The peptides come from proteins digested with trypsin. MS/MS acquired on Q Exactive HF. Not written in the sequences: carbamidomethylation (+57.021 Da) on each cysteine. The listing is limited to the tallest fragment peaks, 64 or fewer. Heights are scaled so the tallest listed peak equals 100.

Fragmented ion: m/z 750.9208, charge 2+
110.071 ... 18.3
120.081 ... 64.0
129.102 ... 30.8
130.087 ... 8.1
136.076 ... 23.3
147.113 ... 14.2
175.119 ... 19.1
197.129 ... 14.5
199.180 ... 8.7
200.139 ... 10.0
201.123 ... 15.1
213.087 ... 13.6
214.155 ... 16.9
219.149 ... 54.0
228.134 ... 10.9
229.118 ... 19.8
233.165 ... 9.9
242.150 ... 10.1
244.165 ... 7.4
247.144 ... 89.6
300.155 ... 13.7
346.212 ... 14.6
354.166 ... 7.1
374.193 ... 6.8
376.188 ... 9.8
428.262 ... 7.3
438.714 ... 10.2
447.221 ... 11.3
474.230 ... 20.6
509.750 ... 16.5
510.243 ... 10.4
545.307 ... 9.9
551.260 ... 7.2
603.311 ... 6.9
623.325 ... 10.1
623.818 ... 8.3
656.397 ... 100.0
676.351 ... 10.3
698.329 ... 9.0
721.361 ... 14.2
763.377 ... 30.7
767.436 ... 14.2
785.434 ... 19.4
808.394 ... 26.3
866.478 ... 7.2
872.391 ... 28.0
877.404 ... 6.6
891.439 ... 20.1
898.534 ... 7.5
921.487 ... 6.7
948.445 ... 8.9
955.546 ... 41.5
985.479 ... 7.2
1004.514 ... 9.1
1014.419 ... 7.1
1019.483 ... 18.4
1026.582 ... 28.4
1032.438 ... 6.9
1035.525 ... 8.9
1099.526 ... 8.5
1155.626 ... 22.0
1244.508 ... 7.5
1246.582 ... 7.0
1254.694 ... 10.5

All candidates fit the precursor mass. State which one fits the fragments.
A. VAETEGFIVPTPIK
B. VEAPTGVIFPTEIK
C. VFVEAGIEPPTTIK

Final answer: C, VFVEAGIEPPTTIK. Matched b and y ions: 2 for A, 4 for B and 10 for C.

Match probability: 0.99
Fragment annotation:
mz,ion
120.081,imm. F
129.102,y1-H2O
130.087,y1-NH3
147.113,y1
201.123,int(VE-CO)
219.149,a2
229.118,int(VE)
242.150,int(AGI)
247.144,b2
300.155,int(VEA)
346.212,b3
376.188,int(FVE)
447.221,int(FVEA)
603.311,b6
656.397,y6
767.436,y7-H2O
785.434,y7
955.546,y9
1026.582,y10
1155.626,y11
1254.694,y12